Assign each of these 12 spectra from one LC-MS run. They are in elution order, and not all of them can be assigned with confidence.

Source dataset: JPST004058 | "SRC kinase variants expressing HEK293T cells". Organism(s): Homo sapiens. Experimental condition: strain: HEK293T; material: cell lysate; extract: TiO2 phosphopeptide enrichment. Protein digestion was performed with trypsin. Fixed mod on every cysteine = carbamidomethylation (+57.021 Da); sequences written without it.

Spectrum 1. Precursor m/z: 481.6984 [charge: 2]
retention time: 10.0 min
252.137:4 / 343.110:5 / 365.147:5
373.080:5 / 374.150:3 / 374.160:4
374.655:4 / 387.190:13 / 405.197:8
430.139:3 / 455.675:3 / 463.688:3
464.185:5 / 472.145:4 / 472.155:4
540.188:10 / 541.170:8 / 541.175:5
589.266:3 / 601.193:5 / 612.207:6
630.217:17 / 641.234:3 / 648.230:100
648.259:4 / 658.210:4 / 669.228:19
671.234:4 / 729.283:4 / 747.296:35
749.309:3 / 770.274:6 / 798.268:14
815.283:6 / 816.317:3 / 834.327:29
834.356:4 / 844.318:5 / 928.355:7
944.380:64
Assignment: QSVY[Phospho]EEK (0.99)
Mods: phosphorylation on Y4
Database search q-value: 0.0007
Organism: Homo sapiens
Annotated peaks: 365.15 -> y5-H2O++; 373.08 -> internal Y[Phospho]E; 374.15 -> y5++; 387.19 -> y3-H2O; 405.20 -> y3; 430.14 -> internal SVY[Phospho]; 472.15 -> internal VY[Phospho]E; 540.19 -> b4-H2O; 541.17 -> b4-NH3; 601.19 -> internal VY[Phospho]EE; 630.22 -> y4-H2O; 648.23 -> y4; 669.23 -> b5-H2O; 729.28 -> y5-H2O; 747.30 -> y5; 798.27 -> b6-H2O; 816.32 -> y6-H2O; 834.33 -> y6

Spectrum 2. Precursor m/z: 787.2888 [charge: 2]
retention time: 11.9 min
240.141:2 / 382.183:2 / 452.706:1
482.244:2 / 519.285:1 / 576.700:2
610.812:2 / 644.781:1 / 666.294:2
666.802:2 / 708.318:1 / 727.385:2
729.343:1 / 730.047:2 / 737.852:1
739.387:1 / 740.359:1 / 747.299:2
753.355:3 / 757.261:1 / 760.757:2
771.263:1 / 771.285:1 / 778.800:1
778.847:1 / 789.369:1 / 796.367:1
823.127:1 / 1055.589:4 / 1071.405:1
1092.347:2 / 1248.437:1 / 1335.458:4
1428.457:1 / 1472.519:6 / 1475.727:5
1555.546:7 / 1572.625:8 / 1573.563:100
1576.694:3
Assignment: THSGVEY[Phospho]SEY[Phospho]NK (0.70) / THSGVEY[Phospho]S[Phospho]EYNK (0.15) / THSGVEYS[Phospho]EY[Phospho]NK (0.05)
Organism: Homo sapiens
Annotated peaks for the leading candidate: 482.24 -> b5; 1092.35 -> y7; 1248.44 -> y9; 1335.46 -> y10; 1472.52 -> y11

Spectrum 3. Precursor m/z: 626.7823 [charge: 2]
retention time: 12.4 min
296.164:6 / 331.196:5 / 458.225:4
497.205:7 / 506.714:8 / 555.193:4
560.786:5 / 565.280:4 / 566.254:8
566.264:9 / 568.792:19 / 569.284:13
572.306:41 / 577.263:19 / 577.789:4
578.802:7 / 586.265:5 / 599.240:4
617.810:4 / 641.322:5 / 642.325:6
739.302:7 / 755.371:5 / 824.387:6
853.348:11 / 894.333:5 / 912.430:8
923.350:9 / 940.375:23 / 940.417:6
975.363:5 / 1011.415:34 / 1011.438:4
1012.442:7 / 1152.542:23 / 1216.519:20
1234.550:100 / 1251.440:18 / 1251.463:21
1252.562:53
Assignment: QIASNS[Phospho]PGSSPK (0.99)
Mods: phosphorylation on S6
Organism: Homo sapiens
Annotated peaks: 296.16 -> b3-NH3; 331.20 -> y3; 458.23 -> y5-NH3; 497.21 -> y10-H2O++; 572.31 -> y6; 577.79 -> precursor-H3PO4++; 641.32 -> y7-H3PO4; 739.30 -> y7; 755.37 -> y8-H3PO4; 824.39 -> b9-H3PO4; 853.35 -> y8; 923.35 -> y9-NH3; 940.38 -> y9; 1011.42 -> y10; 1252.56 -> precursor

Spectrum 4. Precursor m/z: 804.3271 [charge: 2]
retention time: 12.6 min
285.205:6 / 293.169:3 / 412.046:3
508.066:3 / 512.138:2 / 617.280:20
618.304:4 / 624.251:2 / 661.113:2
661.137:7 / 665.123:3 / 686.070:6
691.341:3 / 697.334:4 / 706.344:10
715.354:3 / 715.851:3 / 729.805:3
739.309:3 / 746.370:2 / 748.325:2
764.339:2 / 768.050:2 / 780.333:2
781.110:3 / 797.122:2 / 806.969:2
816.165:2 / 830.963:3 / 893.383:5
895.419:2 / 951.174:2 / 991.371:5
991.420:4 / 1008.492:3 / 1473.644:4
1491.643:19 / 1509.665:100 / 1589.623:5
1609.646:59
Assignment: RKGS[Phospho]DS[Phospho]SIPDEEK (0.45) / RKGS[Phospho]DSS[Phospho]IPDEEK (0.40) / other (0.15)
Organism: Homo sapiens
Annotated peaks for the leading candidate: 285.21 -> b2; 617.28 -> y5; 624.25 -> b5; 893.38 -> b8-H3PO4; 991.37 -> b8

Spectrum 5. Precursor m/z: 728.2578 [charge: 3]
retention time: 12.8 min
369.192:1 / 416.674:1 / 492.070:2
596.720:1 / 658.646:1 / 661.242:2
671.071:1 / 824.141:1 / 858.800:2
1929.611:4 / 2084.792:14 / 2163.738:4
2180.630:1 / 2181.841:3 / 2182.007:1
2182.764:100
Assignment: RPDPDS[Phospho]DEDEDY[Phospho]ERER (0.60) / other (0.40)
Annotated peaks: 369.19 -> b3; 416.67 -> y5++; 858.80 -> y13-H3PO4++; 1929.61 -> y14; 2182.76 -> precursor

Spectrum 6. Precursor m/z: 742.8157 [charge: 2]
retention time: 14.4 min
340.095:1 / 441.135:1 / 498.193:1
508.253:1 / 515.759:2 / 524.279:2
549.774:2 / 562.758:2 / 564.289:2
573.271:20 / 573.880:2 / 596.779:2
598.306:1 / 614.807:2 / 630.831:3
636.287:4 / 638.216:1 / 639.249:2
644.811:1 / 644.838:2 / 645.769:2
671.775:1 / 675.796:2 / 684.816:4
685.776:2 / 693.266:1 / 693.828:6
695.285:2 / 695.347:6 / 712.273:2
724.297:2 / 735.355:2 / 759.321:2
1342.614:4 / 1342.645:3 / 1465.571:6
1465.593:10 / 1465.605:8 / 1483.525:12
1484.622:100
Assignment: GTT[Phospho]PPRSPEAS[Phospho]PK (0.20) / GTT[Phospho]PPRS[Phospho]PEASPK (0.20) / GT[Phospho]TPPRSPEAS[Phospho]PK (0.10) / GT[Phospho]TPPRS[Phospho]PEASPK (0.10) / other (0.40)
Annotated peaks for the leading candidate: 340.10 -> b3; 524.28 -> y10-H3PO4++; 573.27 -> y10++; 693.83 -> precursor-H3PO4++; 759.32 -> b7-H2O; 1484.62 -> precursor

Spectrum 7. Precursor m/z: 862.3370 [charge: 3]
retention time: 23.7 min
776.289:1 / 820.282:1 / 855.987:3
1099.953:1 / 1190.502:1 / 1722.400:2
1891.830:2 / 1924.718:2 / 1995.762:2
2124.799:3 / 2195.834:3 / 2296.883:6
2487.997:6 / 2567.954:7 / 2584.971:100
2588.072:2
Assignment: CQTAEADS[Phospho]ESDHEVPEPESEMK (0.35) / CQTAEADSES[Phospho]DHEVPEPESEMK (0.30) / CQTAEADSESDHEVPEPES[Phospho]EMK (0.25)
Organism: Homo sapiens
Annotated peaks for the leading candidate: 776.29 -> b7; 820.28 -> b14++; 1099.95 -> y20-H3PO4++; 1924.72 -> y16; 1995.76 -> y17; 2124.80 -> y18; 2195.83 -> y19; 2296.88 -> y20; 2584.97 -> precursor

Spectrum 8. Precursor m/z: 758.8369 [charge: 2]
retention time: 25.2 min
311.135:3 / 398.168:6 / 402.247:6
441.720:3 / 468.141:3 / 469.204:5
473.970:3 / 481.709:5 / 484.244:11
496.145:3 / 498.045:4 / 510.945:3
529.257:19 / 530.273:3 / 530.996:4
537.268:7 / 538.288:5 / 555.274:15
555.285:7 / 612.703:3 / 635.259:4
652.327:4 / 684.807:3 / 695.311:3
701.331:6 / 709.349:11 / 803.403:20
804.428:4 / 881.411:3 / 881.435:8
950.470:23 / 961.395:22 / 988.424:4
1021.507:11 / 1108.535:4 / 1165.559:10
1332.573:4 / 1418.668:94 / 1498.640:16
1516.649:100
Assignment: KPCT[Phospho]FGSQNLER (0.60) / SPLGEAPPGT[Phospho]PPCR picked at isotope +1 (0.15) / other (0.25)
Annotated peaks for the leading candidate: 803.40 -> y7; 950.47 -> y8

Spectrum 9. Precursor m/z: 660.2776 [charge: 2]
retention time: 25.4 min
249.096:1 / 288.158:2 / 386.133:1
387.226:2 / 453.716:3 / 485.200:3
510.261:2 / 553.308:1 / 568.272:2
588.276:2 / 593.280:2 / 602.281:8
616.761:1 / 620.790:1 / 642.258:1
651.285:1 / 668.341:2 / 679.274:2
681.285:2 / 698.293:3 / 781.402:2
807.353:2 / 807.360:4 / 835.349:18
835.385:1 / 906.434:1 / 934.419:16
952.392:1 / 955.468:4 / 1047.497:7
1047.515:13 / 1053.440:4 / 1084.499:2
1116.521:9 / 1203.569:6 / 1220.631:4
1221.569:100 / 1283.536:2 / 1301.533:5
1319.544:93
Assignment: HETWSGHVIS[Phospho]S (0.65) / HETWSGHVISS[Phospho] (0.30)
Organism: Homo sapiens
Annotated peaks for the leading candidate: 249.10 -> b2-H2O; 288.16 -> y3-H3PO4; 386.13 -> y3; 387.23 -> y4-H3PO4; 485.20 -> y4; 668.34 -> y7-H3PO4; 679.27 -> y6; 698.29 -> b6; 807.35 -> a7; 835.35 -> b7; 934.42 -> b8; 952.39 -> y8; 955.47 -> y9-H3PO4; 1047.50 -> b9; 1053.44 -> y9; 1084.50 -> y10-H3PO4; 1116.52 -> b10-H3PO4; 1319.54 -> precursor

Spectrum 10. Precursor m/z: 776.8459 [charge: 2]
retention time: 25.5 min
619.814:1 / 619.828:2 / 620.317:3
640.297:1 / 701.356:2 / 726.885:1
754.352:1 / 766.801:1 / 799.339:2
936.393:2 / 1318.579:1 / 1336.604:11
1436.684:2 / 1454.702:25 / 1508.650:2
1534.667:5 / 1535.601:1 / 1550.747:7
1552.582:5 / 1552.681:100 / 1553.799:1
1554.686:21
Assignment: TDGPVFHS[Phospho]NTLER (0.60) / TDGPVFHSNT[Phospho]LER (0.30)
Organism: Homo sapiens
Annotated peaks for the leading candidate: 619.81 -> y11-H3PO4++; 640.30 -> y10++; 701.36 -> y6-H3PO4; 754.35 -> b7; 799.34 -> y6; 936.39 -> y7; 1336.60 -> y11; 1552.68 -> precursor

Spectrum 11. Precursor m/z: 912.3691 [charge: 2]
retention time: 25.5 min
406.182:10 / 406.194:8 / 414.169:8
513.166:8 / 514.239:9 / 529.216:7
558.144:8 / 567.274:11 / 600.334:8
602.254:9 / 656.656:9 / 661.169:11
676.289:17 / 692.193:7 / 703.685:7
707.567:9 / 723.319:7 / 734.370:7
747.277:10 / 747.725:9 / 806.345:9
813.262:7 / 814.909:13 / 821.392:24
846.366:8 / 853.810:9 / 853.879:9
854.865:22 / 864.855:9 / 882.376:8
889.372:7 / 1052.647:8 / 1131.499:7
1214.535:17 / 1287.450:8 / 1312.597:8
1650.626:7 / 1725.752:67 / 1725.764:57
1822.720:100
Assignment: S[Phospho]QTDVYNDSTNLACR (0.75) / SQT[Phospho]DVYNDSTNLACR (0.10)
Organism: Homo sapiens
Annotated peaks for the leading candidate: 406.18 -> y3; 414.17 -> b4-H3PO4; 676.29 -> b6-H3PO4; 734.37 -> y6; 821.39 -> y7; 1287.45 -> b11-H2O; 1312.60 -> y11

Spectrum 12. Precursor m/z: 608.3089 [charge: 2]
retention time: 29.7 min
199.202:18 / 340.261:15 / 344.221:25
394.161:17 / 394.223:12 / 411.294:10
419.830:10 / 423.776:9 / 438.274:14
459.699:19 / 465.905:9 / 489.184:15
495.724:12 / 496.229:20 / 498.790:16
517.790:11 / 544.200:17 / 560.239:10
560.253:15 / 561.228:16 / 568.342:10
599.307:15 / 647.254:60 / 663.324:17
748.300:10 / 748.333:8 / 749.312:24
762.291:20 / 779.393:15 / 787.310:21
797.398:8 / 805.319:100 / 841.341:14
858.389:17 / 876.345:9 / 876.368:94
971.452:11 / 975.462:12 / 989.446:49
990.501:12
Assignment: LIIAGTSAY[Phospho]AR (0.99)
Mods: phosphorylation on Y9
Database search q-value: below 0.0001
Organism: Homo sapiens
Annotated peaks: 340.26 -> b3; 394.16 -> y7-H2O++; 411.29 -> b4; 489.18 -> y3; 599.31 -> precursor-H2O++; 647.25 -> y5; 748.30 -> y6; 787.31 -> y7-H2O; 805.32 -> y7; 876.37 -> y8; 971.45 -> y9-H2O; 989.45 -> y9